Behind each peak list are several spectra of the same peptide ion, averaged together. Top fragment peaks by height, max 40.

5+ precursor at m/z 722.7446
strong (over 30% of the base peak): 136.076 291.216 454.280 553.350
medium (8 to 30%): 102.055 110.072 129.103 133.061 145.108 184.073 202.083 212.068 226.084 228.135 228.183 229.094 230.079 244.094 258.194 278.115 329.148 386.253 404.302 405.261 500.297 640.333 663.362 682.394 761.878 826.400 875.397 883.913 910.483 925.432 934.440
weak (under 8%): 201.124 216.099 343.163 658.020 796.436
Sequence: [+144.1021]-IQNYNDDK[+144.1021]ENEDTINDVNNYNNEVYK[+144.1021] - 99%
Modifications: an iTRAQ 4-plex tag on the N-terminus, an iTRAQ 4-plex tag on K8 and an iTRAQ 4-plex tag on K26 | Formula: C145[13C]9H233N40[15N]3O57 | Share of listed intensity explained: 84% | Bonds covered: 15 of 25
Peak labels: 454.280 = y(2), 291.216 = y(1), 136.076 = Imm-Y, 553.350 = y(3), 883.913 = b(12)^2, 229.094 = internal NN, 145.108 = cleaved tag, 230.079 = internal ND, 500.297 = b(3), 925.432 = b(13)-18^2, 102.055 = Imm-E, 934.440 = b(13)^2, 258.194 = b(1), 663.362 = b(4), 244.094 = internal EN, 826.400 = b(11)^2, 329.148 = internal NDV, 278.115 = internal NY, 228.135 = internal IN, 761.878 = b(10)^2, 386.253 = b(2), 202.083 = internal ND-28, 910.483 = y(6), 226.084 = internal EN-18, 640.333 = b(8)^2, 682.394 = y(4), 343.163 = internal IND, 216.099 = internal EN-28, 796.436 = y(5)

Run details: Sample organism: Plasmodium falciparum. Fragmentation was done with HCD.